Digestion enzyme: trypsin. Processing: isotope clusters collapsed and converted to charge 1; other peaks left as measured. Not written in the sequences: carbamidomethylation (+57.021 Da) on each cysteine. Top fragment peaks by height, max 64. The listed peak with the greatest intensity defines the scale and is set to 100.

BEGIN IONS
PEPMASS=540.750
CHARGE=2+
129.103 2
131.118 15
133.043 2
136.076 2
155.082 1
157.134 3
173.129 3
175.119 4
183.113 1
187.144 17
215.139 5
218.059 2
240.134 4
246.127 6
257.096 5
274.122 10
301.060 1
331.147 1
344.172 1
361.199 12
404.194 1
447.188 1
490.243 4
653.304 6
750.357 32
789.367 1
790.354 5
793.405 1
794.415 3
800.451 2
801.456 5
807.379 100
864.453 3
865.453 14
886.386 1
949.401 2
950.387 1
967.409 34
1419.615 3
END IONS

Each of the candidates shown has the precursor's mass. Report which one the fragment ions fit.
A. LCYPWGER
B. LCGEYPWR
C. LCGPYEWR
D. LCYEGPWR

Option C, LCGPYEWR. Series b and y, matched ions: 5 for A, 8 for B, 10 for C and 6 for D.

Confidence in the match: 0.99
Labelled peaks: 133.043 = imm. C(cam); 136.076 = imm. Y; 155.082 = internal GP; 175.119 = y1; 218.059 = internal CG; 246.127 = a2; 274.122 = b2; 331.147 = b3; 344.172 = y2-NH3; 361.199 = y2; 404.194 = y6^2; 447.188 = internal GPYE; 490.243 = y3; 653.304 = y4; 750.357 = y5; 789.367 = y6-H2O; 790.354 = y6-NH3; 807.379 = y6; 949.401 = y7-H2O; 950.387 = y7-NH3; 967.409 = y7